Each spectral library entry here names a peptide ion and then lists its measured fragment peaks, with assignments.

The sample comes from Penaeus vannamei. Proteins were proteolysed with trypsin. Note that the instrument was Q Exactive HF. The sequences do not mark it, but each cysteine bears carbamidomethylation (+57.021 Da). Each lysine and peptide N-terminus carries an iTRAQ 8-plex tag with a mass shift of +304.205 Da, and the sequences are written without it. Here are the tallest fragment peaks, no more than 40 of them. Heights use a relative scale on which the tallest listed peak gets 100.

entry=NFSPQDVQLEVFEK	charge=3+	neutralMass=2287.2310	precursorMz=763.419
110.07,100.0
136.08,42.2
141.09,26.2
143.10,15.1
145.10,22.9
147.11,27.4
199.18,20.4
201.18,44.2
203.18,39.0
205.19,17.9
219.19,46.1
221.19,34.0
223.20,17.7
227.18,18.0
243.13,16.8
253.08,17.0
293.11,21.8
305.21,31.1
323.22,27.9
341.15,46.1 <int PQD>
348.08,53.8
362.23,15.4
418.29,15.9
419.25,14.5 <b1>
451.32,82.1 <y1>
497.25,19.2
566.32,28.7 <b2>
580.36,29.8 <y2>
604.31,15.2
635.34,14.7 <b3-H2O>
653.36,68.7 <b3>
671.40,31.4
727.43,44.5 <y3>
746.88,26.3
826.50,20.8 <y4>
828.90,28.5
903.54,31.5
993.49,44.5 <b6>
1092.56,24.3 <b7>
1179.66,22.6 <y7-NH3>
Estimated confidence: 99%

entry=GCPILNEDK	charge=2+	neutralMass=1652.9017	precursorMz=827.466
100.11,11.0
143.10,13.9
143.11,7.2
145.10,20.2
163.11,12.1
201.18,56.5
203.18,5.9
219.19,33.6
219.42,13.7
221.19,6.1
245.13,100.0
253.08,6.3
301.19,15.0
302.15,10.0
305.21,10.1 <cleaved tag>
311.17,7.9
345.19,9.9
362.23,20.6 <b1>
373.19,14.4
390.30,8.9
431.25,12.2
451.32,26.2 <y1>
460.22,7.8
494.27,18.0 <a2>
522.26,29.7 <b2>
545.31,7.5
555.29,6.7
566.35,7.1 <y2>
573.30,20.4
704.41,8.8 <a4>
732.40,12.5 <b4>
754.38,54.2
799.48,8.7
809.45,13.0
810.44,6.2
845.49,8.2 <b5>
922.52,6.0 <y5>
1132.66,9.4 <y7>
1203.60,10.1 <b8>
1349.68,19.1
Estimated confidence: 90%